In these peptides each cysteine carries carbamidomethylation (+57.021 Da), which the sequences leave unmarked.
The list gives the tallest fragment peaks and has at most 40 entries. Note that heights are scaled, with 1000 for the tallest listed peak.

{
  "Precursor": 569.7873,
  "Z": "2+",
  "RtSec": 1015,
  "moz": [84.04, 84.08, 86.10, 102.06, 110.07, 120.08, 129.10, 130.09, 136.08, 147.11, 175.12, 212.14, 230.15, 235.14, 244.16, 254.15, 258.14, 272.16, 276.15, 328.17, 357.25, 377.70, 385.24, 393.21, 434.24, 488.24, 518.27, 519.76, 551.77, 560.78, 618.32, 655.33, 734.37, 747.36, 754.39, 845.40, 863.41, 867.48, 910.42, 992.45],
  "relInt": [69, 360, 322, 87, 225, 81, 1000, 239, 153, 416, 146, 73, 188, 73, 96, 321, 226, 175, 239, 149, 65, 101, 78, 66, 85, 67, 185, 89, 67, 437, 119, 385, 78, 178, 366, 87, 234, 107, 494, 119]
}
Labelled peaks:
84.04 imm E-H2O
84.08 imm K-NH3
86.10 imm L/I
102.06 imm E
120.08 imm F
129.10 y1-H2O
130.09 y1-NH3
147.11 y1
244.16 a3
254.15 b3-H2O
258.14 y2-H2O
272.16 b3
276.15 y2
560.78 precursor-H2O²⁺
734.37 b7
845.40 b8-H2O
863.41 b8
992.45 b9
Top candidate: LTGESVFEEK (prob. 99%)
Chemical formula: C50H79N11O19 | Calculated monoisotopic mass: 1137.5554 Da | Mass error: +4.1 ppm | Intensity explained: 57% | Bond coverage: 4 of 9 | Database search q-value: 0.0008 | Protein: alpha-1,2-Mannosidase (A0A7M7T7M3) | Position in protein: 232-241

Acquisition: The sample comes from Nasonia vitripennis. Protease used: trypsin. Instrument | Q Exactive HF.